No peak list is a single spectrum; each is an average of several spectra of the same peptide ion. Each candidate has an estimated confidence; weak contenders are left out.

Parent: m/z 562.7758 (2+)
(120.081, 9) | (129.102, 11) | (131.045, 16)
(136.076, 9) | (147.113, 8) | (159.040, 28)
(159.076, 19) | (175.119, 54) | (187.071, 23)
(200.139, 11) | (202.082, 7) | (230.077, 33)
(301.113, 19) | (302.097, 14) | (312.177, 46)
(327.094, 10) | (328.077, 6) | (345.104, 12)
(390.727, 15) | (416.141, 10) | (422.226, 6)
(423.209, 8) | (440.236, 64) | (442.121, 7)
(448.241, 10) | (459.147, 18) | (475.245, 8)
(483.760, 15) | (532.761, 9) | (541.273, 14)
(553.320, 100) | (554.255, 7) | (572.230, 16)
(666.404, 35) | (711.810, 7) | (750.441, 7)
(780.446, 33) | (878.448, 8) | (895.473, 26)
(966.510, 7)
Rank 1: (carb)-DADNLLQHR
Conf.: 99%
Modified residues: carbamylation on the N-terminus
Molecular formula: C45H73N17O17
Theoretical neutral mass: 1123.5370 Da
Intensity explained: 84%
Bonds covered: 8 of 8
Protein match: Fructose-bisphosphate aldolase class 1 (fbaB, P0A991)
Species: Escherichia coli
Identified fragments: 175.12 y(1), 312.18 y(2), 440.24 y(3), 553.32 y(4), 666.40 y(5), 780.45 y(6), 390.73 y(6)(2+), 895.47 y(7), 448.24 y(7)(2+), 966.51 y(8), 483.76 y(8)(2+), 159.04 b(1), 230.08 b(2), 345.10 b(3), 459.15 b(4), 572.23 b(5), 422.23 y(3)-H2O, 423.21 y(3)-NH3, 878.45 y(7)-NH3, 475.25 y(8)-NH3(2+), 327.09 b(3)-H2O, 442.12 b(4)-NH3, 131.05 a(1), 202.08 a(2), 159.08 int(AD-CO), 187.07 int(AD), 301.11 int(ADN)

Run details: Species of origin: Escherichia coli. Fragmented by HCD.